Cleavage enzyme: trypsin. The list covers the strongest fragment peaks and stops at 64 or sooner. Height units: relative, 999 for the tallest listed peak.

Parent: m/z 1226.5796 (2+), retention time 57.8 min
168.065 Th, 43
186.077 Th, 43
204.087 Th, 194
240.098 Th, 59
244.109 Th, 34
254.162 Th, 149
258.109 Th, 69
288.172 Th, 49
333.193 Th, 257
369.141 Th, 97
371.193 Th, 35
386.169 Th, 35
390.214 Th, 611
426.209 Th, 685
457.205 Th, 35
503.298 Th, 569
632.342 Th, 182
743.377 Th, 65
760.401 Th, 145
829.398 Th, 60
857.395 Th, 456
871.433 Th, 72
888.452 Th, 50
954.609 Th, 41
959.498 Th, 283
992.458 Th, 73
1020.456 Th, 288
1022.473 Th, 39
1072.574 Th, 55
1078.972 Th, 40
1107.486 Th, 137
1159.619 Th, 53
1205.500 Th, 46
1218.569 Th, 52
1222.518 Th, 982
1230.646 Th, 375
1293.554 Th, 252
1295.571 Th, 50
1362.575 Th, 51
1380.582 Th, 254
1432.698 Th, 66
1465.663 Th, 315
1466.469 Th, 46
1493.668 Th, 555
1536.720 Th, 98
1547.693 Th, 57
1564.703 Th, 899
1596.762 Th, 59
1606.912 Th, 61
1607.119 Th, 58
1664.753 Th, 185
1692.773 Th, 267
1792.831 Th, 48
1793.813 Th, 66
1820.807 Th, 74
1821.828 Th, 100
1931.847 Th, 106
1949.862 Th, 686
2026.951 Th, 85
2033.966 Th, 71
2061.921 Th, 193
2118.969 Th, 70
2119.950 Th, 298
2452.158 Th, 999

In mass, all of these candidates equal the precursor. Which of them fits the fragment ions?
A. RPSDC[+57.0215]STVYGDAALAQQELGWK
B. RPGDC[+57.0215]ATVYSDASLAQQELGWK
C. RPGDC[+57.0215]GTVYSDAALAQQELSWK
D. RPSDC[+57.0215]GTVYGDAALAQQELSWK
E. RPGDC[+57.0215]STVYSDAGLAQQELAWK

B, sequence RPGDC[+57.0215]ATVYSDASLAQQELGWK. Matched b and y ions per candidate: 16 for A, 26 for B, 5 for C, 3 for D and 5 for E.

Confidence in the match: confident
Assignments: 240.098 -> internal-QE-H2O | 244.109 -> internal-GW | 254.162 -> b2 | 258.109 -> internal-QE | 333.193 -> y2 | 371.193 -> internal-QEL | 386.169 -> internal-QQE | 390.214 -> y3 | 426.209 -> b4 | 457.205 -> internal-AQQE | 503.298 -> y4 | 632.342 -> y5 | 743.377 -> y6-NH3 | 760.401 -> y6 | 829.398 -> a8 | 857.395 -> b8 | 871.433 -> y7-NH3 | 888.452 -> y7 | 959.498 -> y8 | 992.458 -> a9 | 1020.456 -> b9 | 1072.574 -> y9 | 1107.486 -> b10 | 1159.619 -> y10 | 1205.500 -> b11-NH3 | 1222.518 -> b11 | 1230.646 -> y11 | 1293.554 -> b12 | 1362.575 -> b13-H2O | 1380.582 -> b13 | 1432.698 -> y13 | 1493.668 -> b14 | 1536.720 -> a15 | 1547.693 -> b15-NH3 | 1564.703 -> b15 | 1692.773 -> b16 | 1792.831 -> a17 | 1820.807 -> b17 | 1931.847 -> b18-H2O | 1949.862 -> b18 | 2026.951 -> y18 | 2119.950 -> b20 | 2452.158 -> prec